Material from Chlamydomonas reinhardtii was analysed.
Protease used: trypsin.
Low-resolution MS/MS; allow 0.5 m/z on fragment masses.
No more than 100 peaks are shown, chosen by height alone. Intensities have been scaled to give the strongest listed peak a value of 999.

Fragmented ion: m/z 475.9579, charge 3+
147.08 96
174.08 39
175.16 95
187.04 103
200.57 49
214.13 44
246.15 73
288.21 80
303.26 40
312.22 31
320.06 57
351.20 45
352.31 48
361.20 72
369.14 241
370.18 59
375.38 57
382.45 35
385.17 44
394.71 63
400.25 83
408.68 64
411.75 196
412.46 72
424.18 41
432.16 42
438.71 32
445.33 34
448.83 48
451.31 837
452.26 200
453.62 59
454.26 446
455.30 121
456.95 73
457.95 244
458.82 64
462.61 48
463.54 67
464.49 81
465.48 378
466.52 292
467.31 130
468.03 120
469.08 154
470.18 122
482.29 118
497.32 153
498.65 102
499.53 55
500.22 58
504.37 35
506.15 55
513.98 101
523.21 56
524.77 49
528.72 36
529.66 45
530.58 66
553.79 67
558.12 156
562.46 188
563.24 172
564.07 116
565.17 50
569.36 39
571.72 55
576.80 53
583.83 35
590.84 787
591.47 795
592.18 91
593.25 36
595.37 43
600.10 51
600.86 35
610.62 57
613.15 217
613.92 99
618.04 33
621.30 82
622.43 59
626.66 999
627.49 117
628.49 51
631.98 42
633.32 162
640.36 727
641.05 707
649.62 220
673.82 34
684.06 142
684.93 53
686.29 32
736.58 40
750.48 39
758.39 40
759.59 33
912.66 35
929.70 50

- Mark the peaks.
  147.08	y1 +K
246.15	y2 +V
303.26	y3 +G
400.25	y4 +P
497.32	y5 +P
929.70	b7
465.48	b7²⁺
513.98	b8²⁺ +P
562.46	b9²⁺ +P
590.84	b10²⁺ +G
640.36	b11²⁺ +V

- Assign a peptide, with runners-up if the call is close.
  RRNIYILPPGVK (confidence 0.99)

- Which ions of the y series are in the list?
  y1, y2, y3, y4 and y5.